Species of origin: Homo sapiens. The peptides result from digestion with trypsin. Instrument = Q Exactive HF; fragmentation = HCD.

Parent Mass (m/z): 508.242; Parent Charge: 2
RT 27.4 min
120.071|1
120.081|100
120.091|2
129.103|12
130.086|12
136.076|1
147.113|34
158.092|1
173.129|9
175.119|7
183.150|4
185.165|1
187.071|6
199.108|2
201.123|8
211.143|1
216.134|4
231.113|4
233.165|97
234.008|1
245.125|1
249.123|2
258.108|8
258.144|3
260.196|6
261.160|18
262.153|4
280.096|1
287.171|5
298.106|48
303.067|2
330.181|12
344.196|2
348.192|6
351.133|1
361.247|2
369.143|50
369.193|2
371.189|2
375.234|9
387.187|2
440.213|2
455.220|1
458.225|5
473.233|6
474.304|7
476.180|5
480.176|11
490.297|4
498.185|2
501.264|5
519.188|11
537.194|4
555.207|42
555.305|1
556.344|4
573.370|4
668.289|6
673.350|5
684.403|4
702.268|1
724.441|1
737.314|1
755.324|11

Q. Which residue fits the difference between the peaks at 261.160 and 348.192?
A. The separation is 87.032, consistent with serine (S) at residue mass 87.032.

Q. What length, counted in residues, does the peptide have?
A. Residues: 9.

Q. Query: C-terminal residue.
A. K (lysine).

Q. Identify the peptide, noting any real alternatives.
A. FISLGEAC[Trioxidation]K
Match confidence: probable, 90%

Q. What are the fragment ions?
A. 120.081 [immonium F], 129.103 [y1-H2O], 130.086 [y1-NH3], 147.113 [y1], 173.129 [int(IS-CO)], 187.071 [int(GE)], 201.123 [int(IS)], 233.165 [a2], 258.108 [int(GEA)], 258.144 [int(SLG)], 261.160 [b2], 280.096 [y2-H2O], 298.106 [y2], 330.181 [b3-H2O], 348.192 [b3], 351.133 [y3-H2O], 369.143 [y3], 371.189 [int(LGEA)], 387.187 [int(SLGE)], 480.176 [y4-H2O], 498.185 [y4], 537.194 [y5-H2O], 555.207 [y5], 668.289 [y6], 737.314 [y7-H2O], 755.324 [y7]

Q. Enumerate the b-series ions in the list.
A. b2 and b3.